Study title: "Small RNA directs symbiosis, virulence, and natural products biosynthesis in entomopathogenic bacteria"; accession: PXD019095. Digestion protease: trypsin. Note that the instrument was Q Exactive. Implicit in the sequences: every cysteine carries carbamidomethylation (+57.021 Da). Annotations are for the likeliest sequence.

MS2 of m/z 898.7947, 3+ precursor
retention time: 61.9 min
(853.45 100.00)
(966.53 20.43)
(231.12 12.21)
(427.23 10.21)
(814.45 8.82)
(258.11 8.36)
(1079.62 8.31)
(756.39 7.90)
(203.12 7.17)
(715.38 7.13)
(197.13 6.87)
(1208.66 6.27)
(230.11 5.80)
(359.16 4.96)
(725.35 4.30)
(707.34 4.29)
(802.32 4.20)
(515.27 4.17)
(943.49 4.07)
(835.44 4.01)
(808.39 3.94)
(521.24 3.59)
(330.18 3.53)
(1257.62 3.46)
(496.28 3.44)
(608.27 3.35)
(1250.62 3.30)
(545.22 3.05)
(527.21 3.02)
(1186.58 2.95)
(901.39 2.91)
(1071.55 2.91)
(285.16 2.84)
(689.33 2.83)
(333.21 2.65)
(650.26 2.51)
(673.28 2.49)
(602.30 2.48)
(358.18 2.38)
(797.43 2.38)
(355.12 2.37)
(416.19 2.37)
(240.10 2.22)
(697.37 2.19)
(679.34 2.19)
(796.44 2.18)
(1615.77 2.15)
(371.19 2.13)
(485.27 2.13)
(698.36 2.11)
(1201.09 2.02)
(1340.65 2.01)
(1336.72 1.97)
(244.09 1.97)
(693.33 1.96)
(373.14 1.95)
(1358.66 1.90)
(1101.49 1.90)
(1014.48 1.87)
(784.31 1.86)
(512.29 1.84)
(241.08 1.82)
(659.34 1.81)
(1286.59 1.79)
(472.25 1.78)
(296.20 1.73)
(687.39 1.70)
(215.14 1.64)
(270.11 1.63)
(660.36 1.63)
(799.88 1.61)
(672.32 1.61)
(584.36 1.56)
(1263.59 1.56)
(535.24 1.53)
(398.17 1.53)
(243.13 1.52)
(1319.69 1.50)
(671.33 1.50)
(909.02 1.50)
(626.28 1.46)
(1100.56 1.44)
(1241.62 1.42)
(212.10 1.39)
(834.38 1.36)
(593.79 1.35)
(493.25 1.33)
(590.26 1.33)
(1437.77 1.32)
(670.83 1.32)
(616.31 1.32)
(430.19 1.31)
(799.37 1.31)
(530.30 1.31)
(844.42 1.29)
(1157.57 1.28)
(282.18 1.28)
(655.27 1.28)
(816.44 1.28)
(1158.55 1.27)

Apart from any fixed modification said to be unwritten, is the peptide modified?
None.

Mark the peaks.
a(2) = 203.12 | int TQ-18 = 212.10 | int EI-28 = 215.14 | int TQ = 230.11 | b(2) = 231.12 | int EQ-18 = 240.10 | int EI = 243.13 | int QD = 244.09 | int EQ = 258.11 | int VGQ = 285.16 | b(3) = 330.18 | y(3) = 333.21 | int EQD-18 = 355.12 | int PPY = 358.18 | int TQE = 359.16 | int QEI = 371.19 | int EQD = 373.14 | int MVGQ = 416.19 | y(7)^2+ = 427.23 | int ATQE = 430.19 | y(4) = 496.28 | b(5) = 515.27 | int PPYY = 521.24 | b(6) = 602.30 | int PPYYS = 608.27 | y(5) = 659.34 | a(7) = 687.39 | b(7)-18 = 697.37 | b(7)-17 = 698.36 | int PPYYSV = 707.34 | b(7) = 715.38 | y(6) = 756.39 | b(8)-18 = 796.44 | b(8)-17 = 797.43 | b(8) = 814.45 | y(7)-18 = 835.44 | y(7) = 853.45 | b(9) = 943.49 | y(8) = 966.53 | b(10) = 1071.55 | y(9) = 1079.62 | b(11) = 1186.58 | y(10) = 1208.66 | b(12) = 1257.62 | y(11)-17 = 1319.69 | y(11) = 1336.72 | b(13)-18 = 1340.65 | b(13) = 1358.66 | y(12) = 1437.77 | b(15) = 1615.77

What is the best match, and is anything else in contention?
VMVGQSLVEQDATQEIIPPYYSVK
Chance of being right: 0.99

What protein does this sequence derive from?
Carbamoyl phosphate synthase large chain (carB, A0A6L9JNM4), residues 868 to 891.